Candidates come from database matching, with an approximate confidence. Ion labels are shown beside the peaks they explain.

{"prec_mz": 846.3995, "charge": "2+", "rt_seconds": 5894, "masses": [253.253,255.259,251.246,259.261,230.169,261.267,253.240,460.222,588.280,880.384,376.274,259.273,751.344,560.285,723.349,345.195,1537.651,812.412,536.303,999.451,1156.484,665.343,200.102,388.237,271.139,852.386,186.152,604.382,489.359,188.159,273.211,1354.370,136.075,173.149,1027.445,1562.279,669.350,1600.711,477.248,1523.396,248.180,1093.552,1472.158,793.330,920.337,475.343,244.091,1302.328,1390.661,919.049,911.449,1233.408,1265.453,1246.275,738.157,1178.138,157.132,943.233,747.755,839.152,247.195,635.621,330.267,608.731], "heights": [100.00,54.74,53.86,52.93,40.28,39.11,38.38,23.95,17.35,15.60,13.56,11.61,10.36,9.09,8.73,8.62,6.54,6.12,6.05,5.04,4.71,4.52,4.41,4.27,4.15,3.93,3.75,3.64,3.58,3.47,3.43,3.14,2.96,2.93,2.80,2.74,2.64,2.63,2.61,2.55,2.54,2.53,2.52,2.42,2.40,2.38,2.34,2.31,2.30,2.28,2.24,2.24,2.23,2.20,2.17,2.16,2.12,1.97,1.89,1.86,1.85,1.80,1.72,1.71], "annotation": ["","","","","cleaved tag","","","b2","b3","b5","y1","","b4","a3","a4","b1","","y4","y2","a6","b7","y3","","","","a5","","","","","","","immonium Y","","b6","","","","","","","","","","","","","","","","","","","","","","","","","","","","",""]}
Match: [TMT6plex]-DDQYEFEC[Carbamidomethyl]K[TMT6plex]
Match probability: 99%
Next best: none
Theoretical neutral mass: 1690.7914 Da | Intensity explained: 29% | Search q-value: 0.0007 | Source protein: RRM domain-containing protein (MGAL_10B037516, A0A8B6ER87) | Residues: 318-326 | Residues whose order the peaks leave open: none

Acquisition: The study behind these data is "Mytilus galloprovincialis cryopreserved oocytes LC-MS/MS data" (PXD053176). Biological source: Mytilus galloprovincialis. Conditions of this sample: material: oocytes; multiplexed conditions: seawater control, DMSO 1.5 M, ethylene glycol 1.5 M, each cryoprotectant with flash freezing or monitored slow freezing; fraction: 1. Cleaved with trypsin. Note that the instrument was LTQ Orbitrap Elite.